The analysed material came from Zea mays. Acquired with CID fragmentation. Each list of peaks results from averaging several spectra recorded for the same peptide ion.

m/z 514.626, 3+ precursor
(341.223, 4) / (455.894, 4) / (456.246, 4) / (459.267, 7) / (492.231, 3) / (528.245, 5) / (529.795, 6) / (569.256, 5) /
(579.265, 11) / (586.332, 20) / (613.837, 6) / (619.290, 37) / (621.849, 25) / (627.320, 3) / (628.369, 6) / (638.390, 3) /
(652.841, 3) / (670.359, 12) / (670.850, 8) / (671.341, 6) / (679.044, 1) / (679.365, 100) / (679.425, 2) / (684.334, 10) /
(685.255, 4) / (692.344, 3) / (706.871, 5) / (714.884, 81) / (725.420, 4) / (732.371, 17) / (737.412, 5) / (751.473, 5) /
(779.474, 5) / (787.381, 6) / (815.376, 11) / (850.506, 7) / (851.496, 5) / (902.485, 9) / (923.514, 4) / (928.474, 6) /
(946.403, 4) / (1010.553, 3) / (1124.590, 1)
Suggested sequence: LADALRPLLSGSNSK
Match probability: 99%
Modified residues: none
Monoisotopic mass: 1540.8573 Da
Bond coverage: 10 of 14
Stretches of unproven order: G11-K15
Peak identities:
- 341.22: internal ALR
- 456.25: internal DALR
- 492.23: y5
- 529.80: y10^2
- 579.27: y6
- 586.33: y11^2
- 621.85: y12^2
- 670.36: y13-18^2
- 670.85: y13-17^2
- 671.34: y13-17^2 M+1
- 679.37: y13^2
- 692.34: y7
- 714.88: y14^2
- 737.41: b7
- 850.51: b8
- 851.50: b8 M+1
- 902.49: y9